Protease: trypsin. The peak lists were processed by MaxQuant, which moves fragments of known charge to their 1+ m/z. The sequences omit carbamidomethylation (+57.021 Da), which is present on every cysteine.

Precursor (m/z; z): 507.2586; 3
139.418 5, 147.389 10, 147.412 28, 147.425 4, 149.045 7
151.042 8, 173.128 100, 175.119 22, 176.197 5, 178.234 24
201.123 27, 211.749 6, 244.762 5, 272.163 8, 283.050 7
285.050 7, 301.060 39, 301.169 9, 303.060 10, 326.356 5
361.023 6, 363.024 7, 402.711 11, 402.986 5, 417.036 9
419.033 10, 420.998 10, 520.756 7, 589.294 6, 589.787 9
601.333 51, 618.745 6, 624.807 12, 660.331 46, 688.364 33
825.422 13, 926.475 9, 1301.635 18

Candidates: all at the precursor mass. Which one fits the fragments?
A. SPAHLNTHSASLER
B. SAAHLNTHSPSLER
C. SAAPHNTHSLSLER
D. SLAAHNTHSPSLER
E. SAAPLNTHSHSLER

It is D, SLAAHNTHSPSLER.

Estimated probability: 0.99
Interpreted peaks:
- 173.128: a2
- 601.333: y5
- 660.331: y12++
- 688.364: y6
- 201.123: b2
- 175.119: y1
- 1301.635: y12-H2O
- 825.422: y7
- 624.807: y11++
- 926.475: y8
- 301.169: y5++
- 272.163: b3
- 520.756: y9++
- 589.294: y10++